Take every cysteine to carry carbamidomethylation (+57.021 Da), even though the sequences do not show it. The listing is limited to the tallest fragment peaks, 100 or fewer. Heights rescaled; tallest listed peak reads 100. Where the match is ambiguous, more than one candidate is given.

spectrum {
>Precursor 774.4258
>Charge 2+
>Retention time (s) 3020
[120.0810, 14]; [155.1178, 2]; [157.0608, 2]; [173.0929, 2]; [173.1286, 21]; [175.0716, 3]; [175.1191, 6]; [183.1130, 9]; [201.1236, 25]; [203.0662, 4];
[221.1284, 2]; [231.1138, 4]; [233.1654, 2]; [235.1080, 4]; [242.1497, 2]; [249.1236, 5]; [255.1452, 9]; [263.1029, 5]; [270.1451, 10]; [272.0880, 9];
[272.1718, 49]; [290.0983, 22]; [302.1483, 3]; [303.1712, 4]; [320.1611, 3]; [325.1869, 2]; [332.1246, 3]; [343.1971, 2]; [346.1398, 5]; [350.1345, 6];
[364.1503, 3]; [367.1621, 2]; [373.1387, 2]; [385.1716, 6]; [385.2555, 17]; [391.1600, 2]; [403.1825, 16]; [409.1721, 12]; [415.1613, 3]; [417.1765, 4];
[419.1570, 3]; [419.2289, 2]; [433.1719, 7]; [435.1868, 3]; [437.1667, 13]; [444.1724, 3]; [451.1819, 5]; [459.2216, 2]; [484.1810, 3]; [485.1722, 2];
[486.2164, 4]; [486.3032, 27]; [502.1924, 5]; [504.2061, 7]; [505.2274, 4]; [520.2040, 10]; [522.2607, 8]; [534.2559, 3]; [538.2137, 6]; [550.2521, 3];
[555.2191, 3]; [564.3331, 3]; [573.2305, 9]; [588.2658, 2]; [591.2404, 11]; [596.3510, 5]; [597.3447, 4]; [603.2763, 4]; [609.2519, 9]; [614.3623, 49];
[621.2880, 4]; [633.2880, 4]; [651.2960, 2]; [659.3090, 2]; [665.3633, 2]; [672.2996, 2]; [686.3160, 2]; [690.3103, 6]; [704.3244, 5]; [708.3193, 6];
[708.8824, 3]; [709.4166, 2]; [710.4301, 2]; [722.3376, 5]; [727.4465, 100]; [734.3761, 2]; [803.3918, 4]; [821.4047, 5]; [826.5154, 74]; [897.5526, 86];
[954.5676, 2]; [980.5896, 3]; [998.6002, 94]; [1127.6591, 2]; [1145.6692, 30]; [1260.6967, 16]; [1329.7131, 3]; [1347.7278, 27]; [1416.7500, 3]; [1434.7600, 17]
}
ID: ISSDFTAVLQTLPR
Reliability: confident
Close rivals: none
Bond coverage: 13 of 13
Fragment assignments: y1 = 175.1191, y2 = 272.1718, y3 = 385.2555, y4 = 486.3032, y5 = 614.3623, y6 = 727.4465, y7 = 826.5154, y8 = 897.5526, y9 = 998.6002, y10 = 1145.6692, y11 = 1260.6967, y12 = 1347.7278, y13 = 1434.7600, b2 = 201.1236, b4 = 403.1825, b5 = 550.2521, b6 = 651.2960, b7 = 722.3376, b8 = 821.4047, y2-NH3 = 255.1452, y5-H2O = 596.3510, y9-H2O = 980.5896, y10-H2O = 1127.6591, y10-H2O 2+ = 564.3331, y12-H2O = 1329.7131, y12-H2O 2+ = 665.3633, y13-H2O = 1416.7500, y13-H2O 2+ = 708.8824, b2-H2O = 183.1130, b3-H2O = 270.1451, b4-H2O = 385.1716, b6-H2O = 633.2880, b7-H2O = 704.3244, b8-H2O = 803.3918, a2 = 173.1286, internal SS-H2O = 157.0608, internal TA = 173.0929, internal SS = 175.0716, internal SD = 203.0662, internal FT-CO = 221.1284, internal FT-H2O = 231.1138, internal DF-CO = 235.1080, internal LQ = 242.1497, internal FT = 249.1236, internal DF = 263.1029, internal SSD-H2O = 272.0880, internal SSD = 290.0983, internal FTA-H2O = 302.1483, internal FTA = 320.1611, internal LQT-H2O = 325.1869, internal SDF-H2O = 332.1246, internal LQT = 343.1971, internal DFT-H2O = 346.1398, internal SDF = 350.1345, internal DFT = 364.1503, internal FTAV = 419.2289, internal DFTA = 435.1868, internal SSDF = 437.1667, internal SDFT = 451.1819, immonium F = 120.0810

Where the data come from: Experimental condition: run type: standard. Fragmented by HCD. The peptides are synthetic standards.